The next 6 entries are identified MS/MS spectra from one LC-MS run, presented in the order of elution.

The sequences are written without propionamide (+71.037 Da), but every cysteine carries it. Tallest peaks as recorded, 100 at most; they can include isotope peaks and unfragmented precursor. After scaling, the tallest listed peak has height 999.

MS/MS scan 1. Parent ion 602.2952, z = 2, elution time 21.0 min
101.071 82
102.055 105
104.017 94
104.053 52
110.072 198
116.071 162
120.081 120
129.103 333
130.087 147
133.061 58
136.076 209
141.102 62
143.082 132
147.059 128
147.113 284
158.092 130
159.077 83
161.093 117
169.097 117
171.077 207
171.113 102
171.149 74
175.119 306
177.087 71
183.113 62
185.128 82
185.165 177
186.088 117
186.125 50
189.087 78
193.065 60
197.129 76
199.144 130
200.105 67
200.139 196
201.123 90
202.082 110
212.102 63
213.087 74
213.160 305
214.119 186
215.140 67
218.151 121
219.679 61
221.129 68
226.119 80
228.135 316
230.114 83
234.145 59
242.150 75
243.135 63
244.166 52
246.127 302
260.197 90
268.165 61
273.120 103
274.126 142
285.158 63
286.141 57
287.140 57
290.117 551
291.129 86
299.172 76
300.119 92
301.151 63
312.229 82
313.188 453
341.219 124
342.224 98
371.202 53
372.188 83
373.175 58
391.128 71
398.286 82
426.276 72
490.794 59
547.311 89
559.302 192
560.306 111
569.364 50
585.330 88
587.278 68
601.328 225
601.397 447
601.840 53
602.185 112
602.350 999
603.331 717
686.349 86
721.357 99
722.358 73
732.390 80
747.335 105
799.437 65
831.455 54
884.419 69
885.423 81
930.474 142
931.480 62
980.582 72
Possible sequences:
1. CVMLVTDHSK [99%]
Precursor error: -2.4 ppm
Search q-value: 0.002
Order taken from the database: C1-V2, T6-D7
Fragment ions:
| m/z | ion |
|---|---|
| 104.05 | immonium M |
| 110.07 | immonium H |
| 129.10 | y1-H2O |
| 130.09 | y1-NH3 |
| 147.06 | a1 |
| 147.11 | y1 |
| 234.15 | y2 |
| 246.13 | a2 |
| 274.13 | b2 |
| 371.20 | y3 |
| 587.28 | y5 |
| 686.35 | y6 |
| 799.44 | y7 |
| 930.47 | y8 |
| 931.48 | y8 isotope |

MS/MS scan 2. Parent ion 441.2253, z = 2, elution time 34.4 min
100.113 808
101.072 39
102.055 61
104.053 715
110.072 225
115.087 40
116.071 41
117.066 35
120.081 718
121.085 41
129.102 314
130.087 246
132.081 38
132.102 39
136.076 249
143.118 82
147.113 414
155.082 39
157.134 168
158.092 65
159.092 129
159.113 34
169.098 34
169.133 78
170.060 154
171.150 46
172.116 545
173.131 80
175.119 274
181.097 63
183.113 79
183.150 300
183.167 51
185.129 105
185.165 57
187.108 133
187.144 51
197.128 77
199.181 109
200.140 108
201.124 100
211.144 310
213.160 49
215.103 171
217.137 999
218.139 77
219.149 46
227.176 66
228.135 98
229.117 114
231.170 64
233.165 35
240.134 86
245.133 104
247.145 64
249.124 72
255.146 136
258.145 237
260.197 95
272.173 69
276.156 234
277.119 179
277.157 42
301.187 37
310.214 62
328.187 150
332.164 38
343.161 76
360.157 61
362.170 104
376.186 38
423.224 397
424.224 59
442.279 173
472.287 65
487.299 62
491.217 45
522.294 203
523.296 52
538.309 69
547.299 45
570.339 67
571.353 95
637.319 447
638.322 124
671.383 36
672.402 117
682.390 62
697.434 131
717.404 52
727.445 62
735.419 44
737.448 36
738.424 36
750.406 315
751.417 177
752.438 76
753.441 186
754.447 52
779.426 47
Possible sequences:
1. MLDVFEK [99%]
Precursor error: -0.4 ppm
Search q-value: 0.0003
Order taken from the database: none
Fragment ions:
| m/z | ion |
|---|---|
| 102.06 | immonium E |
| 104.05 | immonium M |
| 120.08 | immonium F |
| 121.09 | immonium F isotope |
| 129.10 | y1-H2O |
| 130.09 | y1-NH3 |
| 147.11 | y1 |
| 217.14 | a2 |
| 218.14 | a2 isotope |
| 245.13 | b2 |
| 258.15 | y2-H2O |
| 276.16 | y2 |
| 277.16 | y2 isotope |
| 328.19 | internal LDV |
| 332.16 | a3 |
| 360.16 | b3 |
| 362.17 | internal DVF |
| 376.19 | internal VFE |
| 423.22 | y3 |
| 424.22 | y3 isotope |
| 491.22 | internal DVFE |
| 522.29 | y4 |
| 523.30 | y4 isotope |
| 637.32 | y5 |
| 638.32 | y5 isotope |
| 750.41 | y6 |

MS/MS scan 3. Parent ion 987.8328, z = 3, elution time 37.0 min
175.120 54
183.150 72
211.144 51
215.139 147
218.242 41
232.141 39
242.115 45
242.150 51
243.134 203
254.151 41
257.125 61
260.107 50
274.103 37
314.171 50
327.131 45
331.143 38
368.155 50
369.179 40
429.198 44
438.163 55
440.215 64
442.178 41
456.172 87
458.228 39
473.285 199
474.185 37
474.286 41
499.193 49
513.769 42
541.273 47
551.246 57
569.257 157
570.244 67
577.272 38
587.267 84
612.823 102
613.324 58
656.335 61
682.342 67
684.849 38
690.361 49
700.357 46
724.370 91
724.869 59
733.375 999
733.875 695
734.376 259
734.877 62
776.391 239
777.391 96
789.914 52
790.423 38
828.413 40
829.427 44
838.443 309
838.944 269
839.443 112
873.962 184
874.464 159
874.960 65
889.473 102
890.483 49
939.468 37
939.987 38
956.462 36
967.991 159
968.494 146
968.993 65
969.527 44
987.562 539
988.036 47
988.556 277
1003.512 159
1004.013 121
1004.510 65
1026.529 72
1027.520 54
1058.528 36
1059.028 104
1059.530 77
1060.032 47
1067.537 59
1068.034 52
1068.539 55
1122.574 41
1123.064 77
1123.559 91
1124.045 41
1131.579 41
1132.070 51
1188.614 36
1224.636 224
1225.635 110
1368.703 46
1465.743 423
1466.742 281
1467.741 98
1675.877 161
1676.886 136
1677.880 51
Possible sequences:
1. IEADGTLQQAGMAPLPGSPTHISTDLQGR [99%]
Precursor error: +3.5 ppm
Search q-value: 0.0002
Order taken from the database: I1-E2, G5-T6, G11-M12, P19-T20, S23-D25, L26-Q27
Fragment ions:
| m/z | ion |
|---|---|
| 175.12 | y1 |
| 183.15 | internal PL-CO |
| 211.14 | internal PL |
| 215.14 | a2 |
| 232.14 | y2 |
| 242.12 | internal PGS |
| 242.15 | internal LQ |
| 243.13 | b2 |
| 257.13 | internal QQ |
| 260.11 | internal AGM |
| 274.10 | internal DGT |
| 314.17 | b3 |
| 331.14 | internal AGMA |
| 429.20 | b4 |
| 440.22 | internal PGSPT |
| 458.23 | internal TDLQ |
| 473.29 | y4 |
| 474.29 | y4 isotope |
| 513.77 | y9 2+ |
| 569.26 | b6-H2O |
| 577.27 | internal PGSPTH |
| 587.27 | b6 |
| 612.82 | y11 2+ |
| 613.32 | y11 2+ isotope |
| 656.34 | y12 2+ |
| 682.34 | b7-H2O |
| 684.85 | y13 2+ |
| 700.36 | b7 |
| 724.37 | y14-H2O 2+ |
| 724.87 | y14-H2O 2+ isotope |
| 733.38 | y14 2+ |
| 733.88 | y14 2+ isotope |
| 734.38 | y14 2+ 2nd isotope |
| 734.88 | y14 2+ 3rd isotope |
| 776.39 | y7 |
| 777.39 | y7 isotope |
| 789.91 | y15 2+ |
| 790.42 | y15 2+ isotope |
| 828.41 | b8 |
| 829.43 | y16-H2O 2+ |
| 838.44 | y16 2+ |
| 838.94 | y16 2+ isotope |
| 839.44 | y16 2+ 2nd isotope |
| 873.96 | y17 2+ |
| 874.46 | y17 2+ isotope |
| 874.96 | y17 2+ 2nd isotope |
| 889.47 | y8 |
| 890.48 | y8 isotope |
| 956.46 | b9 |
| 967.99 | y19 2+ |
| 968.49 | y19 2+ isotope |
| 968.99 | y19 2+ 2nd isotope |
| 1003.51 | y20 2+ |
| 1004.01 | y20 2+ isotope |
| 1004.51 | y20 2+ 2nd isotope |
| 1026.53 | y9 |
| 1027.52 | b10 |
| 1058.53 | y21-H2O 2+ |
| 1059.03 | y21-NH3 2+ |
| 1059.53 | y21-NH3 2+ isotope |
| 1060.03 | y21-NH3 2+ 2nd isotope |
| 1067.54 | y21 2+ |
| 1068.03 | y21 2+ isotope |
| 1068.54 | y21 2+ 2nd isotope |
| 1122.57 | y22-H2O 2+ |
| 1123.06 | y22-NH3 2+ |
| 1123.56 | y22-NH3 2+ isotope |
| 1131.58 | y22 2+ |
| 1224.64 | y11 |
| 1225.64 | y11 isotope |
| 1368.70 | y13 |
| 1465.74 | y14 |
| 1466.74 | y14 isotope |
| 1467.74 | y14 2nd isotope |
| 1675.88 | y16 |
| 1676.89 | y16 isotope |
| 1677.88 | y16 2nd isotope |

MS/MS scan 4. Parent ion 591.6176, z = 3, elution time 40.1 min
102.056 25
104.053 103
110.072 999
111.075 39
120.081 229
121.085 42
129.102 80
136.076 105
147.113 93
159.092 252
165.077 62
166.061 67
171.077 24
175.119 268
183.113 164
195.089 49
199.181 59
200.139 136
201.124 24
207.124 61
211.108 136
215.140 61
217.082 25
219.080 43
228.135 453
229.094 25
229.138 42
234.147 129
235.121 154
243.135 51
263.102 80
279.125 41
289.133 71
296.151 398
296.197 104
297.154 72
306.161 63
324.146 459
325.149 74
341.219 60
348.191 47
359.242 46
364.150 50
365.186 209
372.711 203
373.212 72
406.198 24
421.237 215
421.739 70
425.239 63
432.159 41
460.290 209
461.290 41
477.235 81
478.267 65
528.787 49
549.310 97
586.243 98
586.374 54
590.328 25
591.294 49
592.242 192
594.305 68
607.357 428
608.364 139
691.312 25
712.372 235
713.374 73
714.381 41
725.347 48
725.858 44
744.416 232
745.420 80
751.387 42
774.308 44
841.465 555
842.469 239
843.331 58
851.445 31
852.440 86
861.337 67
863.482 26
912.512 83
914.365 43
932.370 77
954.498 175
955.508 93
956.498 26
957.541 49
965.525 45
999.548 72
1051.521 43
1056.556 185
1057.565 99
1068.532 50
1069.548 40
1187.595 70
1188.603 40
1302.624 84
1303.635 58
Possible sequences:
1. HWFDMGSAPHFTAIR [99%]
Precursor error: +3.2 ppm
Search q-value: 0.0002
Order taken from the database: H1-W2, A13-I14
Fragment ions:
| m/z | ion |
|---|---|
| 104.05 | immonium M |
| 110.07 | immonium H |
| 111.08 | immonium H isotope |
| 120.08 | immonium F |
| 121.09 | immonium F isotope |
| 159.09 | immonium W |
| 175.12 | y1 |
| 207.12 | internal PH-CO |
| 235.12 | internal PH |
| 263.10 | internal FD |
| 296.15 | a2 |
| 297.15 | a2 isotope |
| 324.15 | b2 |
| 325.15 | b2 isotope |
| 359.24 | y3 |
| 372.71 | y6 2+ |
| 373.21 | y6 2+ isotope |
| 421.24 | y7 2+ |
| 421.74 | y7 2+ isotope |
| 460.29 | y4 |
| 461.29 | y4 isotope |
| 528.79 | y10 2+ |
| 586.24 | b4 |
| 594.31 | y11 2+ |
| 607.36 | y5 |
| 608.36 | y5 isotope |
| 725.35 | y13 2+ |
| 744.42 | y6 |
| 745.42 | y6 isotope |
| 774.31 | b6 |
| 841.47 | y7 |
| 842.47 | y7 isotope |
| 843.33 | b7-H2O |
| 861.34 | b7 |
| 912.51 | y8 |
| 914.37 | b8-H2O |
| 932.37 | b8 |
| 999.55 | y9 |
| 1056.56 | y10 |
| 1057.57 | y10 isotope |
| 1187.60 | y11 |
| 1188.60 | y11 isotope |
| 1302.62 | y12 |
| 1303.64 | y12 isotope |

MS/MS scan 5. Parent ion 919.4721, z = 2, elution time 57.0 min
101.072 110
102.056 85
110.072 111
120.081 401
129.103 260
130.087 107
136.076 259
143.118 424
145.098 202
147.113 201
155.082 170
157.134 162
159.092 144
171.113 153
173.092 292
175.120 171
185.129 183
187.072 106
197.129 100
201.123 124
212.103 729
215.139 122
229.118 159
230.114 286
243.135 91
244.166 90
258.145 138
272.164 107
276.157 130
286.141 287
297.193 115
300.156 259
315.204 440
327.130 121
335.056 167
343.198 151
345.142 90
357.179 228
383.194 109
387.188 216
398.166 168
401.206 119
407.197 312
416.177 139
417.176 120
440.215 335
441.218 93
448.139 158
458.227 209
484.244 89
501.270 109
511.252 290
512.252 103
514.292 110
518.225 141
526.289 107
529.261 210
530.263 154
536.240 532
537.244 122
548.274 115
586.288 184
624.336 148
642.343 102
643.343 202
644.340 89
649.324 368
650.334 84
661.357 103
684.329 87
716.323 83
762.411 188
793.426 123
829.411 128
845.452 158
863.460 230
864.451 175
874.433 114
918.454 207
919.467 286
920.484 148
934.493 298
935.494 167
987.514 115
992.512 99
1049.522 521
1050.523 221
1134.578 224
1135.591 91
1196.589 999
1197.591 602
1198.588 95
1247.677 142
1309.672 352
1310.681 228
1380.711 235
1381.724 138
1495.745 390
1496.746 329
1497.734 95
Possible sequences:
1. ATGIDALFDATLIEMEK [99%]
Precursor error: +6.4 ppm
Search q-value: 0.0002
Order taken from the database: A1-T2
Fragment ions:
| m/z | ion |
|---|---|
| 102.06 | immonium E |
| 120.08 | immonium F |
| 129.10 | y1-H2O |
| 130.09 | y1-NH3 |
| 143.12 | internal GI-CO |
| 145.10 | a2 |
| 147.11 | y1 |
| 155.08 | b2-H2O |
| 157.13 | internal AL-CO |
| 171.11 | internal GI |
| 173.09 | b2 |
| 185.13 | internal AL |
| 187.07 | internal DA |
| 197.13 | internal TL-H2O |
| 201.12 | internal ID-CO |
| 212.10 | b3-H2O |
| 215.14 | internal TL |
| 229.12 | internal ID |
| 230.11 | b3 |
| 243.14 | internal IE |
| 258.15 | y2-H2O |
| 276.16 | y2 |
| 286.14 | internal GID |
| 300.16 | internal IDA |
| 315.20 | a4 |
| 343.20 | b4 |
| 357.18 | internal GIDA |
| 387.19 | internal TGID |
| 401.21 | internal DATL |
| 407.20 | y3 |
| 440.22 | b5-H2O |
| 441.22 | b5-H2O isotope |
| 458.23 | b5 |
| 501.27 | a6 |
| 511.25 | b6-H2O |
| 512.25 | b6-H2O isotope |
| 518.23 | y4-H2O |
| 529.26 | b6 |
| 530.26 | b6 isotope |
| 536.24 | y4 |
| 537.24 | y4 isotope |
| 624.34 | b7-H2O |
| 642.34 | b7 |
| 649.32 | y5 |
| 762.41 | y6 |
| 845.45 | y7-H2O |
| 863.46 | y7 |
| 919.47 | precursor 2+ |
| 934.49 | y8 |
| 935.49 | y8 isotope |
| 1049.52 | y9 |
| 1050.52 | y9 isotope |
| 1196.59 | y10 |
| 1197.59 | y10 isotope |
| 1198.59 | y10 2nd isotope |
| 1309.67 | y11 |
| 1310.68 | y11 isotope |
| 1380.71 | y12 |
| 1381.72 | y12 isotope |
| 1495.75 | y13 |
| 1496.75 | y13 isotope |

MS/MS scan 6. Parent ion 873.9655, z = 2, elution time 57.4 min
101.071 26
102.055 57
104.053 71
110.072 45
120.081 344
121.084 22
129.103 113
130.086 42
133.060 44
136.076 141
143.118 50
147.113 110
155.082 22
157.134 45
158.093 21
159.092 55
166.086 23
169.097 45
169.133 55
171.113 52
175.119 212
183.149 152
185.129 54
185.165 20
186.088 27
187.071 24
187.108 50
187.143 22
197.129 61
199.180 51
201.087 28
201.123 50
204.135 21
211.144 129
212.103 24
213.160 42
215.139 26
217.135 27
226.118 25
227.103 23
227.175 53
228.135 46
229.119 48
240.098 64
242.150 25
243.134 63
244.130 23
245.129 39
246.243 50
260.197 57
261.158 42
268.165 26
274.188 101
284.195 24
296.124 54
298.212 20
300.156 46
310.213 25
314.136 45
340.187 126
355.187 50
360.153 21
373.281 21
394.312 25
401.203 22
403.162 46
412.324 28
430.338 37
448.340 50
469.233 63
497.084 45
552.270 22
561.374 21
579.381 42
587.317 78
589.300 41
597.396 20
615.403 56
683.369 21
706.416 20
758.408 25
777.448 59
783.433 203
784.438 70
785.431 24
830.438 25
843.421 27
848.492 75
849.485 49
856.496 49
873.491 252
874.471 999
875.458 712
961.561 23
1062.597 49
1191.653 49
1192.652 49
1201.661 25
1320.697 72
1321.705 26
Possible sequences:
1. DTPLEETLAAFDALIK [99%]
Precursor error: +4.4 ppm
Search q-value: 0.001
Order taken from the database: D1-P3, E6-T7, F11-A13
Fragment ions:
| m/z | ion |
|---|---|
| 102.06 | immonium E |
| 120.08 | immonium F |
| 121.08 | immonium F isotope |
| 129.10 | y1-H2O |
| 130.09 | y1-NH3 |
| 147.11 | y1 |
| 260.20 | y2 |
| 296.12 | b3-H2O |
| 314.14 | b3 |
| 373.28 | y3 |
| 706.42 | y6 |
| 777.45 | y7 |
| 848.49 | y8 |
| 961.56 | y9 |
| 1191.65 | y11 |
| 1192.65 | y11 isotope |
| 1320.70 | y12 |
| 1321.71 | y12 isotope |

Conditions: The proteins had been digested by trypsin. Instrument for these spectra: Q Exactive.